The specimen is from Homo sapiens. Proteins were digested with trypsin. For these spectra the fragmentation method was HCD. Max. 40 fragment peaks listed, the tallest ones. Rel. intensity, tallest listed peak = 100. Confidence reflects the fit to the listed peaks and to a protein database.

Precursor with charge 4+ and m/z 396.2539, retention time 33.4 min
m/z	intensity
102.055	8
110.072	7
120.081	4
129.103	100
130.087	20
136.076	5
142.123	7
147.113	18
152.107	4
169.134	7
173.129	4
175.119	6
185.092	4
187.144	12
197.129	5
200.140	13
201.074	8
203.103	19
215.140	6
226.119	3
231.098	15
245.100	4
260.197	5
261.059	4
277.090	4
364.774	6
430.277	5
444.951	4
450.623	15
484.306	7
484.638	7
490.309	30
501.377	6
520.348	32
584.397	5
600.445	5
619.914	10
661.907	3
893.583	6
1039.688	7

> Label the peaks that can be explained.
m/z 129.10: y1-H2O
m/z 520.35: y9++
m/z 490.31: y13+++
m/z 130.09: y1-NH3
m/z 147.11: y1
m/z 187.14: y3++
m/z 619.91: y11++
m/z 102.06: imm E
m/z 1039.69: y9
m/z 215.14: b2
m/z 501.38: y4
m/z 364.77: y6++
m/z 260.20: y2
m/z 600.45: y5
m/z 197.13: b2-H2O
m/z 584.40: y10++
m/z 661.91: b12++

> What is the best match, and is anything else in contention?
{"LTEAKPVDKVKLIK": 0.99}